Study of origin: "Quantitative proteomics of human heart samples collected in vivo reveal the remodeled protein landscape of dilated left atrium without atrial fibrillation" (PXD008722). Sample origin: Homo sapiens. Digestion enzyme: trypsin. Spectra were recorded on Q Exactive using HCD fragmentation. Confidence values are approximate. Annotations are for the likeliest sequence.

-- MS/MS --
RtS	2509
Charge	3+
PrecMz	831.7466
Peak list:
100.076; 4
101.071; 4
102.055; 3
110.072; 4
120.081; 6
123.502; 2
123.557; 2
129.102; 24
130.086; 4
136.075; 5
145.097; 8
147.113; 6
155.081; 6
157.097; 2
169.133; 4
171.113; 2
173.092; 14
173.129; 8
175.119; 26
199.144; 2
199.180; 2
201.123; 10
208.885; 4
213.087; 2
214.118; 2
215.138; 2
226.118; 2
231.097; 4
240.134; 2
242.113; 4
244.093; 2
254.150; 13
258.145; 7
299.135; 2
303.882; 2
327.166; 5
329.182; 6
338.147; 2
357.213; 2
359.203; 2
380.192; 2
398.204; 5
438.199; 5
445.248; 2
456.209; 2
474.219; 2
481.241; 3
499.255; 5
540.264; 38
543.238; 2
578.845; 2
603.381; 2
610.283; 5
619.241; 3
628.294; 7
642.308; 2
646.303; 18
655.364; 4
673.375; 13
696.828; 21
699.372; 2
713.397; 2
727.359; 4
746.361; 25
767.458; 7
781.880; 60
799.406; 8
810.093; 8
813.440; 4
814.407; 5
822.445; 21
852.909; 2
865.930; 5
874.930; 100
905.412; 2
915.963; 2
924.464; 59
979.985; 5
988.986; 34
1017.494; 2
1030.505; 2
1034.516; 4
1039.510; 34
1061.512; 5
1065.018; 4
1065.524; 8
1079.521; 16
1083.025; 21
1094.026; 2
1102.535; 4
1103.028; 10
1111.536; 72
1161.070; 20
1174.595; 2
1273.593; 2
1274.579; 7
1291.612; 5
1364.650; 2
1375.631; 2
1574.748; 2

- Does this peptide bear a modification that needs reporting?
  No, none to report.

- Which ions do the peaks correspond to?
  102.055 = immonium E | 129.102 = internal VG-CO | 136.075 = immonium Y | 145.097 = a(2) | 155.081 = b(2)-H2O | 157.097 = internal VG | 171.113 = internal VA | 173.092 = b(2) | 173.129 = internal TV-CO | 175.119 = y(1) | 201.123 = internal TV | 213.087 = internal PD | 231.097 = internal TE | 240.134 = internal TVG-H2O | 254.150 = b(3)-H2O | 258.145 = internal TVG | 329.182 = b(4) | 357.213 = internal VSVA | 398.204 = b(5)-H2O | 499.255 = b(6)-H2O | 540.264 = y(10)++ | 628.294 = b(7)-H2O | 646.303 = b(7) | 655.364 = y(6)-H2O | 673.375 = y(6) | 696.828 = y(13)++ | 727.359 = b(8)-H2O | 746.361 = y(14)++ | 781.880 = y(15)++ | 865.930 = y(17)-H2O++ | 874.930 = y(17)++ | 924.464 = y(18)++ | 979.985 = y(19)-H2O++ | 988.986 = y(19)++ | 1030.505 = y(20)-H2O++ | 1039.510 = y(20)++ | 1061.512 = y(10)-H2O | 1065.018 = b(22)-H2O++ | 1065.524 = b(22)-NH3++ | 1079.521 = y(10) | 1083.025 = y(21)++ | 1094.026 = b(23)-NH3++ | 1102.535 = b(23)++ | 1103.028 = y(22)-NH3++ | 1111.536 = y(22)++ | 1161.070 = y(23)++ | 1273.593 = y(12)-H2O | 1274.579 = y(12)-NH3 | 1291.612 = y(12) | 1375.631 = y(13)-NH3

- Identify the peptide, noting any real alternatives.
    ATVGSTEVSVAVTPDGYADAVRGDR (99%)

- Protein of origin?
  Bifunctional peptidase and (3S)-lysyl hydroxylase JMJD7 (JMJD7, P0C870), residues 74 to 98 (shared; other genes: 1).

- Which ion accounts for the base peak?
  The signal at m/z 874.930 corresponds to y(17)++, namely the last 17 residues (SVAVTPDGYADAVRGDR), charge 2+.

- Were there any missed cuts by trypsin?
  1 left uncut: after R22.